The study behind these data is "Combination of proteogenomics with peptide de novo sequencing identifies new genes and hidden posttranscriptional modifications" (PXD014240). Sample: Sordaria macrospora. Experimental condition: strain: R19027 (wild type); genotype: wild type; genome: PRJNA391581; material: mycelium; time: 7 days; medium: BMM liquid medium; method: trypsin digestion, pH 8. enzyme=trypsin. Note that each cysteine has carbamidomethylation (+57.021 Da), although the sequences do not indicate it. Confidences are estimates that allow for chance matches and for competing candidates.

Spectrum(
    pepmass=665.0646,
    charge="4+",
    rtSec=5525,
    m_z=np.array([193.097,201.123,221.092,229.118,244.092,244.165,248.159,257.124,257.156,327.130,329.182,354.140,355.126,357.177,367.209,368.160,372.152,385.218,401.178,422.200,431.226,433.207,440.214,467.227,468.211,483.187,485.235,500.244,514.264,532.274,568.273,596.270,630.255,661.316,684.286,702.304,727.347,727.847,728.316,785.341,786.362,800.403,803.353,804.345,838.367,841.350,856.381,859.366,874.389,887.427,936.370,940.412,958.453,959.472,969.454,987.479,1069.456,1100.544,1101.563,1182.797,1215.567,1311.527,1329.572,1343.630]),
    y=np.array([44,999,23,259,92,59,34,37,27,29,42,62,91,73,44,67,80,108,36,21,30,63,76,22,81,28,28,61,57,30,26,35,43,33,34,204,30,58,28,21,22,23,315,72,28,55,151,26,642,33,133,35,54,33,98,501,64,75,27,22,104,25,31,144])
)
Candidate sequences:
* DIFGYFDQTVQGADILATSDDHTK [99%]
Modifications: none
Molecular formula: C117H173N29O42
Calculated monoisotopic mass: 2656.2293 Da
Precursor mass error: +0.0 ppm
Protein's organism: Sordaria macrospora
Measured neutral mass: 2656.229 Da
Order not shown by the fragments: D1-I2, F3-G4, F6-Q11, G12-A13, S19-D20, T23-K24
Peak identities:
a2 201.123
y8 874.389
y9 987.479
y7 803.353
b2 229.118
y6 702.304
y8-H2O 856.381
y13 1343.630
y3 385.218
y11 1215.567
y9-H2O 969.454
int. DQ 244.092
int. QGAD 372.152
y10 1100.544
int. GADI 357.177
int. FGY 368.160
b9-H2O 1069.456
b4 433.207
int. DHT 354.140
y4 500.244
y14-NH3^2 727.847
y3-H2O 367.209
int. GY-CO 193.097
int. QTV 329.182
int. QGA 257.124
b5 596.270
y2 248.159
y6-H2O 684.286
y14-H2O^2 727.347
int. GYFD 483.187
y9-H2O^2 485.235
a5 568.273
int. GY 221.092
y7-H2O 785.341